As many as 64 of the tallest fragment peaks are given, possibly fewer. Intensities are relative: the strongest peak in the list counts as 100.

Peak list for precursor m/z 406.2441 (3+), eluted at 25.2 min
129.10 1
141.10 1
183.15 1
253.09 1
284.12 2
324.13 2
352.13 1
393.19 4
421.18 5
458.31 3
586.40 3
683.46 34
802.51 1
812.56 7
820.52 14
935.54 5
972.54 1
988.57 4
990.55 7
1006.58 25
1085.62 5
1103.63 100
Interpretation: LPADHPKGRLL (99%)
Modifications: none
Elemental formula: C55H93N17O14
Mass error: +1.4 ppm
Intensity explained: 90%
Bonds covered: 9 of 10
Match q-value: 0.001
Protein match: Serine/threonine-protein kinase N1 (PKN1, Q16512)
Measured neutral mass: 1215.710 Da
Residues the ladder does not order: G8-R9
Fragment matches: 1103.63 is y10 | 683.46 is y6 | 1006.58 is y9 | 820.52 is y7 | 935.54 is y8 | 1085.62 is b10 | 421.18 is int(PADH) | 988.57 is y9-H2O | 586.40 is y5 | 458.31 is y4 | 324.13 is int(ADH) | 284.12 is int(PAD) | 183.15 is a2 | 972.54 is b9 | 253.09 is int(DH)

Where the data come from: The origin of the sample is Homo sapiens. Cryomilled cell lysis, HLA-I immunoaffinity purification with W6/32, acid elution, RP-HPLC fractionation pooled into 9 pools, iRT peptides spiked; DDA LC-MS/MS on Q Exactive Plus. Sample conditions: strain: C1R.B*07:02; material: B-lymphoblastoid cells; genotype: transfected with HLA-B*07:02; treatment: uninfected; extract: HLA class I peptides immunopurified with W6/32 antibody; fraction: pool 5. The peptides under study were measured in the absence of a protease digestion step.